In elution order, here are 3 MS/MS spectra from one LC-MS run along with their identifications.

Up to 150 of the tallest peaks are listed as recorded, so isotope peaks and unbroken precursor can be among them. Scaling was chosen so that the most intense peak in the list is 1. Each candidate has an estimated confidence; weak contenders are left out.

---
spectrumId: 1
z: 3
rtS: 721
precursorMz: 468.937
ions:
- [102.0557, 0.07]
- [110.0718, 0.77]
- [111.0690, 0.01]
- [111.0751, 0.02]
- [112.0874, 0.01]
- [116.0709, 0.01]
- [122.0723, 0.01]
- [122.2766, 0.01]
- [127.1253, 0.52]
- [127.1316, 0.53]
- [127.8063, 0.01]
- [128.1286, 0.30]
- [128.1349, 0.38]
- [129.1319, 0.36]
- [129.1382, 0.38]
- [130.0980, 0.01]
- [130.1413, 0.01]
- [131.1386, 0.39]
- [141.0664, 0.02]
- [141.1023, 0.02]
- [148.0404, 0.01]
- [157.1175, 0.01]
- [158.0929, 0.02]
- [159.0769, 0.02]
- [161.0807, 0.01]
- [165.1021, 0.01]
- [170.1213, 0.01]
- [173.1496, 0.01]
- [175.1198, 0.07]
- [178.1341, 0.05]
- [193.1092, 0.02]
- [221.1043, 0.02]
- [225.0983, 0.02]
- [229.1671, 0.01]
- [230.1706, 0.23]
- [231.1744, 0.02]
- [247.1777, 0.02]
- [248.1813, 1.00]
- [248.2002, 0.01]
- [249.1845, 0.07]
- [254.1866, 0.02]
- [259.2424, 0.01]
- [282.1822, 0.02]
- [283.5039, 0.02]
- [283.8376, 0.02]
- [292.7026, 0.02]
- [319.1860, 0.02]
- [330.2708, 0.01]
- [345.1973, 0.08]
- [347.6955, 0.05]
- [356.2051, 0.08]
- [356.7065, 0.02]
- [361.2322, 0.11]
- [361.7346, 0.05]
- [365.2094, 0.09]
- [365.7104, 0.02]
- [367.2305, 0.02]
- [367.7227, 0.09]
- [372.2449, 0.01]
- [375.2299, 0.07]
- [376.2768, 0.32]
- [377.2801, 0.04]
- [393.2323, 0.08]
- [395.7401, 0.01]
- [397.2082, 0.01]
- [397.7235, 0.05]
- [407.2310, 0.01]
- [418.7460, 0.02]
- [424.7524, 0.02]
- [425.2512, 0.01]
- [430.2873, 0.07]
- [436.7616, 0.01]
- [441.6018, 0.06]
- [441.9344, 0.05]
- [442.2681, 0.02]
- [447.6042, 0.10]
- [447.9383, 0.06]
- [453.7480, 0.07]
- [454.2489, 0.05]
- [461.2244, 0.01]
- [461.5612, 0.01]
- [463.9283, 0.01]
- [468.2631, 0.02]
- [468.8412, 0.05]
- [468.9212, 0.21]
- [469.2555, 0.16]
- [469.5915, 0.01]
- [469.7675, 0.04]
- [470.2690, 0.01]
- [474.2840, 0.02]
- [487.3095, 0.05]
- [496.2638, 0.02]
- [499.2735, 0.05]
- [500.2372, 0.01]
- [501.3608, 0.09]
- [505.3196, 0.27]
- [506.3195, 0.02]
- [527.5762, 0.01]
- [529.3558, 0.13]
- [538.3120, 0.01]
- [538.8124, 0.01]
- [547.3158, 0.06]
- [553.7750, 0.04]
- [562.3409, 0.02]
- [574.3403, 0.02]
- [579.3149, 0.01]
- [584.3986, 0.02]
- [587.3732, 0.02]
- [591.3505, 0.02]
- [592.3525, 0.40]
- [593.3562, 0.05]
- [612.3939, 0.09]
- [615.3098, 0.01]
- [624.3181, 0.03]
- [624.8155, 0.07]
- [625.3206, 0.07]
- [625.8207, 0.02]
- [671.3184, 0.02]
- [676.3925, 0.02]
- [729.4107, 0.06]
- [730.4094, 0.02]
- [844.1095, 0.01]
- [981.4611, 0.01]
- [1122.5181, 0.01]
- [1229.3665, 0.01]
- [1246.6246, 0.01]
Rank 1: [+229.1629]-LSVM[+15.9949]HSEK[+229.1629]
Assignment confidence: 99%
Annotated peaks:
110.0718 → imm(H)
127.1316 → reporter ion
127.1253 → reporter ion
592.3525 → y3
131.1386 → reporter ion
128.1349 → reporter ion
129.1382 → reporter ion
129.1319 → reporter ion
376.2768 → y1
128.1286 → reporter ion
505.3196 → y2
230.1706 → cleaved tag
529.3558 → b3
447.6042 → parent-CH4SO+++
365.2094 → y4++
612.3939 → b4-CH4SO
501.3608 → a3
356.2051 → y4-H2O++
102.0557 → imm(E)
430.2873 → b2
447.9383 → parent-CH4SO+++ M+1
729.4107 → y4
487.3095 → y2-H2O
593.3562 → y3 M+1
377.2801 → y1 M+1
676.3925 → b4
365.7104 → y4++ M+1
506.3195 → y2 M+1
574.3403 → y3-H2O
225.0983 → HS internal
356.7065 → y4-H2O++ M+1
111.0751 → imm(H) M+1
231.1744 → cleaved tag M+1
730.4094 → y4 M+1
407.2310 → b5++
130.1413 → reporter ion

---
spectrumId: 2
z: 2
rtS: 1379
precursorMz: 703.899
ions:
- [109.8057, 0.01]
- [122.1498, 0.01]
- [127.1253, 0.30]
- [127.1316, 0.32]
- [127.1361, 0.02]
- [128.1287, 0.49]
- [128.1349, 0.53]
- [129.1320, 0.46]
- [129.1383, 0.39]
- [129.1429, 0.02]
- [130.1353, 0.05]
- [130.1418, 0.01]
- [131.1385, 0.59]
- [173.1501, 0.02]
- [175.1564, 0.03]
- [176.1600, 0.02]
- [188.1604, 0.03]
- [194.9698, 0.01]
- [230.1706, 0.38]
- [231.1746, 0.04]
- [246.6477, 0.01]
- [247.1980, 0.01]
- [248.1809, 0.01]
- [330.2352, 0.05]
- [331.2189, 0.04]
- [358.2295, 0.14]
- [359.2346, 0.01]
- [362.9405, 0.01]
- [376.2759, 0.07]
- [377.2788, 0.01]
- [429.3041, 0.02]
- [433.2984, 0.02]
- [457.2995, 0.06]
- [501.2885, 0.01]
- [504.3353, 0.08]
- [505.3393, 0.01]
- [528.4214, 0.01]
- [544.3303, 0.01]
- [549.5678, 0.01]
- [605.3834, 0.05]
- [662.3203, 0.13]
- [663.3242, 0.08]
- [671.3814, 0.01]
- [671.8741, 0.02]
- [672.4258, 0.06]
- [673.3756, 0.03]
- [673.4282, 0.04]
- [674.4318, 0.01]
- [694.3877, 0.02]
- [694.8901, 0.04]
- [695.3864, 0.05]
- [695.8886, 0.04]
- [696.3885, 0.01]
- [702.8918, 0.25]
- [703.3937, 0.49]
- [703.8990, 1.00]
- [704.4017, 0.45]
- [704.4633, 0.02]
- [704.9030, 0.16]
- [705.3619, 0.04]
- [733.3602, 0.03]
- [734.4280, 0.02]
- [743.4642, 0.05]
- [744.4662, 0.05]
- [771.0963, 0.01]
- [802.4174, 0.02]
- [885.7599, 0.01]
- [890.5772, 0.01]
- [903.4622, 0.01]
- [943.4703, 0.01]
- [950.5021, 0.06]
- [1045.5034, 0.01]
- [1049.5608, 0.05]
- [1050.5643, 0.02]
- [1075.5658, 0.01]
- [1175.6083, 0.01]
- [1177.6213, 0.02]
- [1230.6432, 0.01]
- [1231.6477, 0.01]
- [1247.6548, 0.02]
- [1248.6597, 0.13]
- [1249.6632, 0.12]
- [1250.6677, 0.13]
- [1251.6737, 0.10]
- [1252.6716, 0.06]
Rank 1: [+229.1629]-QVSEETQK[+229.1629]
Assignment confidence: 99%
Annotated peaks:
703.8990 → parent++
131.1385 → reporter ion
128.1349 → reporter ion
128.1287 → reporter ion
129.1320 → reporter ion
704.4017 → parent++ M+1
129.1383 → reporter ion
230.1706 → cleaved tag
127.1316 → reporter ion
127.1253 → reporter ion
704.9030 → parent++ M+2
358.2295 → b1
504.3353 → y2
376.2759 → y1
950.5021 → y6
457.2995 → b2
605.3834 → y3
130.1353 → reporter ion
695.3864 → parent-NH3++
1049.5608 → y7
330.2352 → a1
694.8901 → parent-H2O++
695.8886 → parent-NH3++ M+1
231.1746 → cleaved tag M+1
673.3756 → b4
802.4174 → b5
429.3041 → a2
129.1429 → reporter ion
734.4280 → y4
1050.5643 → y7 M+1
127.1361 → reporter ion
696.3885 → parent-NH3++ M+2
544.3303 → b3
130.1418 → reporter ion
903.4622 → b6
359.2346 → b1 M+1
377.2788 → y1 M+1
505.3393 → y2 M+1

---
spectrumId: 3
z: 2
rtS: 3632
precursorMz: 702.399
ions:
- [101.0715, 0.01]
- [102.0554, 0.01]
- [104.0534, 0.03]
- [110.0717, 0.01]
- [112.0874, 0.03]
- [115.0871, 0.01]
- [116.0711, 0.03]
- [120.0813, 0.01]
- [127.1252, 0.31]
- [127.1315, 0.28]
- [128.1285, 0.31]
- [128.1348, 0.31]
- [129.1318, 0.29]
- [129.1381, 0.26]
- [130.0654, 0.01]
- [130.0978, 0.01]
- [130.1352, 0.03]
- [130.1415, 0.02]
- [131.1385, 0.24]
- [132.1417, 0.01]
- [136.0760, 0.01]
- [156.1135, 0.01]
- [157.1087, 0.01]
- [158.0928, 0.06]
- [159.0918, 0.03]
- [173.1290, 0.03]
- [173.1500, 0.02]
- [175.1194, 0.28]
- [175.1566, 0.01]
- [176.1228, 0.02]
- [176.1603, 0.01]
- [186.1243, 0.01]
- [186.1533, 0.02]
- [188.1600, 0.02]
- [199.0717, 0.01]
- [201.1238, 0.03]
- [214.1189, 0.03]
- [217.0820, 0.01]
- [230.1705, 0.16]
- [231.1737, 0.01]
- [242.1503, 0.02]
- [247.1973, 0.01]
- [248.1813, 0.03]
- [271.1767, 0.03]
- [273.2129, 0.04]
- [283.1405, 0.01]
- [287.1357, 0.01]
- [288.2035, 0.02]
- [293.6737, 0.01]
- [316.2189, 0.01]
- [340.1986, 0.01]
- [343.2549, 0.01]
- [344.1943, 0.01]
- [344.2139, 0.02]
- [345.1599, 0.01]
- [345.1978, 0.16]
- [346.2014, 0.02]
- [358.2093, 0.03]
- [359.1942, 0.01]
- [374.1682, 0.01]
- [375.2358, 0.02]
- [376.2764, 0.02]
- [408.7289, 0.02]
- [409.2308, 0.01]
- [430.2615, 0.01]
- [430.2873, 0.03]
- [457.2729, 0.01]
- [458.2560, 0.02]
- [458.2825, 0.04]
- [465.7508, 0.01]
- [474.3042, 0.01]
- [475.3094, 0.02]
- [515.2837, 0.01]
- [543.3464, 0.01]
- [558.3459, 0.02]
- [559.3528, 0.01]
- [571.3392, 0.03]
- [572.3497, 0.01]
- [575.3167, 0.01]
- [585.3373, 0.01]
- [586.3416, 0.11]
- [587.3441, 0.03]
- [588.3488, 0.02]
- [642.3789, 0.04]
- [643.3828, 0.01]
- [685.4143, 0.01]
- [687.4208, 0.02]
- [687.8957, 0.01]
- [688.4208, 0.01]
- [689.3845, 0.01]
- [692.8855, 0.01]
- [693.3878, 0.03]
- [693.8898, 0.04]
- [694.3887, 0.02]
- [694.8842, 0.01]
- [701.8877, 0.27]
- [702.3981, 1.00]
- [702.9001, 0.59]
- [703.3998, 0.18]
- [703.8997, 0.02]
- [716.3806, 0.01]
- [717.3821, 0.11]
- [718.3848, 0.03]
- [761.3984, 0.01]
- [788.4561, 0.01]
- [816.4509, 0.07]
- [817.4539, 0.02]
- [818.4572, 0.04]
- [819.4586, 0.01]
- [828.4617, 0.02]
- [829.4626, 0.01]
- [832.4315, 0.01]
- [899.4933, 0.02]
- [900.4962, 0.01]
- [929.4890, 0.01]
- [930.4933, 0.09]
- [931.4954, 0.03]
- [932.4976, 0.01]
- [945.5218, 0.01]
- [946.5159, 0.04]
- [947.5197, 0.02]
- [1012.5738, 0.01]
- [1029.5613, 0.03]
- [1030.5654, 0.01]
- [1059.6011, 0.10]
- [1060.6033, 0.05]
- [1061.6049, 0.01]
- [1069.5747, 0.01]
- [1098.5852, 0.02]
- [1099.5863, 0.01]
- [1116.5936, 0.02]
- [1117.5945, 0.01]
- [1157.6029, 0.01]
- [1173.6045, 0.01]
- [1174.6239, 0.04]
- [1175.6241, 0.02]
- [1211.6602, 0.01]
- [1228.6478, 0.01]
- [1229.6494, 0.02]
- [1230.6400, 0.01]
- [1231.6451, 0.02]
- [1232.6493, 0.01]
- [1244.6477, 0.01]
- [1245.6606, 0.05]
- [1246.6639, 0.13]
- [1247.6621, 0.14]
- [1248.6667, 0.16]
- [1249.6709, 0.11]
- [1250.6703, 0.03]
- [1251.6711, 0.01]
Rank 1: [+229.1629]-DLQMVNVSLR
Assignment confidence: 99%
Annotated peaks:
702.3981 → parent++
702.9001 → parent++ M+1
128.1285 → reporter ion
127.1252 → reporter ion
128.1348 → reporter ion
129.1318 → reporter ion
127.1315 → reporter ion
175.1194 → y1
129.1381 → reporter ion
131.1385 → reporter ion
703.3998 → parent++ M+2
230.1705 → cleaved tag
345.1978 → b1
586.3416 → b3
717.3821 → b4
1059.6011 → y9
930.4933 → b6
816.4509 → b5
158.0928 → y1-NH3
1060.6033 → y9 M+1
946.5159 → y8
458.2825 → b2
693.8898 → parent-NH3++
818.4572 → y7
931.4954 → b6 M+1
173.1290 → SL-CO internal
693.3878 → parent-H2O++
104.0534 → imm(M)
358.2093 → y3-NH3
112.0874 → imm(R-NH3)
718.3848 → b4 M+1
201.1238 → SL internal
1029.5613 → b7
214.1189 → VN internal
587.3441 → b3 M+1
271.1767 → y2-NH3
430.2873 → a2
130.1352 → reporter ion
694.3887 → parent-NH3++ M+1
1116.5936 → b8
687.4208 → y6
817.4539 → b5 M+1
288.2035 → y2
344.2139 → y6++
375.2358 → y3
947.5197 → y8 M+1
346.2014 → b1 M+1
242.1503 → LQ internal
703.8997 → parent++ M+3
176.1228 → y1 M+1
1098.5852 → b8-H2O
558.3459 → a3
130.1415 → reporter ion
819.4586 → y7 M+1
157.1087 → y1-H2O
186.1243 → VN-CO internal
101.0715 → imm(Q)
1030.5654 → b7 M+1
929.4890 → y8-NH3
689.3845 → a4
345.1599 → MVN internal
231.1737 → cleaved tag M+1
1061.6049 → y9 M+2
1099.5863 → b8-H2O M+1
788.4561 → a5
1117.5945 → b8 M+1
474.3042 → y4
694.8842 → parent-NH3++ M+2
132.1417 → reporter ion M+1
932.4976 → b6 M+2
1211.6602 → b9-H2O
559.3528 → a3 M+1
457.2729 → y4-NH3
688.4208 → y6 M+1

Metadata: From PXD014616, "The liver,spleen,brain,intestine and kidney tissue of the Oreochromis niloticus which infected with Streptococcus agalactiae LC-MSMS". organism=Oreochromis niloticus niloticus. Conditions of this sample: fraction: 5. Proteolytic enzyme: trypsin. How were the spectra acquired? On Q Exactive, using HCD.